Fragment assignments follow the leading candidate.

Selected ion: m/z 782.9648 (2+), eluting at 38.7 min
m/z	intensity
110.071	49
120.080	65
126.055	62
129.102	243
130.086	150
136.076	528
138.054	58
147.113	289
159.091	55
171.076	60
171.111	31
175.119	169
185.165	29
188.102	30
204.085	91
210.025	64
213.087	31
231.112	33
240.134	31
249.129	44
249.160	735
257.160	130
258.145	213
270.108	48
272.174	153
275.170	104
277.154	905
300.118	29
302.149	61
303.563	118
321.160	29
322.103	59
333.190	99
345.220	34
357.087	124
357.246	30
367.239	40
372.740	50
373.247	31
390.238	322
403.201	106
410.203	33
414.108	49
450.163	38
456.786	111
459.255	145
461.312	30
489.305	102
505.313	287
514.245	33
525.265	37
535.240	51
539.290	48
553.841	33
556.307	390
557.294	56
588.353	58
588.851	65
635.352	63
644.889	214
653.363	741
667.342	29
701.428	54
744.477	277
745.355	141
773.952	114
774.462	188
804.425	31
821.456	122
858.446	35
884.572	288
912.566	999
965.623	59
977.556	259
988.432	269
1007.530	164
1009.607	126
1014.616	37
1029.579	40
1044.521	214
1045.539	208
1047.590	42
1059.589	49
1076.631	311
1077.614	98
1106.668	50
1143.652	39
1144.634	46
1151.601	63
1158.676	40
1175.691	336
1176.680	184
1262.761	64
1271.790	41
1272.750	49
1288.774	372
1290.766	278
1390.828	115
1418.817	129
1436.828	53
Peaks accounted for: 147.113 [y1], 275.170 [y2], 459.255 [y4], 556.307 [y5], 653.363 [y6], 821.456 [y8], 977.556 [y9], 1076.631 [y10], 1175.691 [y11], 588.353 [y11^2], 1288.774 [y12], 644.889 [y12^2], 701.428 [y13^2], 277.154 [b2], 390.238 [b3], 489.305 [b4], 744.477 [b6], 912.566 [b8], 456.786 [b8^2], 1009.607 [b9], 505.313 [b9^2], 1106.668 [b10], 553.841 [b10^2], 1290.766 [b12], 1418.817 [b13], 129.102 [y1-H2O], 130.086 [y1-NH3], 257.160 [y2-H2O], 258.145 [y2-NH3], 539.290 [y5-NH3], 635.352 [y6-H2O], 804.425 [y8-NH3], 1059.589 [y10-NH3], 1158.676 [y11-NH3], 1272.750 [b12-H2O], 249.160 [a2], 461.312 [a4], 884.572 [a8], 1262.761 [a12], 1390.828 [a13], 773.952 [precursor-H2O^2], 774.462 [precursor-NH3^2], 410.203 [int. PPSQ], 136.076 [immonium Y], 588.851 [y11^2+i]
Leading candidate: YLIVVRPAPPPSQK
Confidence: secure
Calculated mass: 1563.9137 Da; Error: +0.9 ppm; Species: Homo sapiens; Precursor neutral mass: 1563.915 Da; Order taken from the database: P7-A8, P11-S12

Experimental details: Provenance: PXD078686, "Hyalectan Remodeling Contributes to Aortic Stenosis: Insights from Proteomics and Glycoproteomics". Sample source (organism): Homo sapiens. Human aortic valve leaflets from heart transplant donors (controls) and from patients with calcific aortic valve disease, the latter split into noncalcified and calcified regions, were profiled by extracellular matrix proteomics to study hyalectan remodelling. This dataset holds the guanidine hydrochloride (core matrisome) extracts. Sample conditions: material: aortic valve leaflet; extract: 4 M guanidine hydrochloride extract (core matrisome), deglycosylated. Proteins were digested with trypsin. Tandem mass spectra were obtained on Q Exactive HF by means of HCD fragmentation.